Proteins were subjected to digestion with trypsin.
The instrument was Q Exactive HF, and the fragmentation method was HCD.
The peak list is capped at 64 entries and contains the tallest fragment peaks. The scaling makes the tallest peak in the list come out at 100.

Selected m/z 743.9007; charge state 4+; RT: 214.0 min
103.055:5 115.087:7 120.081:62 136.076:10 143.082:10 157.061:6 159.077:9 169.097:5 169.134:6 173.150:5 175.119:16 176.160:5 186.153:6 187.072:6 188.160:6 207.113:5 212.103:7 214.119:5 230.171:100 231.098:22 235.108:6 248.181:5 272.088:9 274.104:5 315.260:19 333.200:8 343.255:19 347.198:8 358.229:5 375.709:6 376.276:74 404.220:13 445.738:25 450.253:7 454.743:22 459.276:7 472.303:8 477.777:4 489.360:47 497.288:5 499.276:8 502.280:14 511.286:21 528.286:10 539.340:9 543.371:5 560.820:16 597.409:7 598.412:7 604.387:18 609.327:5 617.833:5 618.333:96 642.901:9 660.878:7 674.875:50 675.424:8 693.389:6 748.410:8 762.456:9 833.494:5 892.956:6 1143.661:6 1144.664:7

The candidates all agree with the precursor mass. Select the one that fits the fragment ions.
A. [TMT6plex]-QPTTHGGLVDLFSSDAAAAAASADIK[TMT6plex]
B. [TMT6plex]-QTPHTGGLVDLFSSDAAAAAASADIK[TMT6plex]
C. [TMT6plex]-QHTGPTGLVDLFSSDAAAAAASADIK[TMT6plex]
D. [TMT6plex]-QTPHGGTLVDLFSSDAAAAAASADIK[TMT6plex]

D, which is [TMT6plex]-QTPHGGTLVDLFSSDAAAAAASADIK[TMT6plex].

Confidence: 99%
Peak identities: 376.276 -> y1; 489.360 -> y2; 604.387 -> y3; 675.424 -> y4; 762.456 -> y5; 833.494 -> y6; 358.229 -> b1; 459.276 -> b2; 693.389 -> b4; 347.198 -> b4++; 375.709 -> b5++; 404.220 -> b6++; 454.743 -> b7++; 511.286 -> b8++; 560.820 -> b9++; 618.333 -> b10++; 674.875 -> b11++; 748.410 -> b12++; 892.956 -> b15++; 445.738 -> b7-H2O++; 502.280 -> b8-H2O++; 609.327 -> b10-H2O++; 115.087 -> internal AA-CO; 143.082 -> internal AA; 159.077 -> internal GT; 187.072 -> internal DA; 207.113 -> internal FS-CO; 214.119 -> internal AAA; 235.108 -> internal FS; 274.104 -> internal SDA; 120.081 -> immonium F; 230.171 -> cleaved tag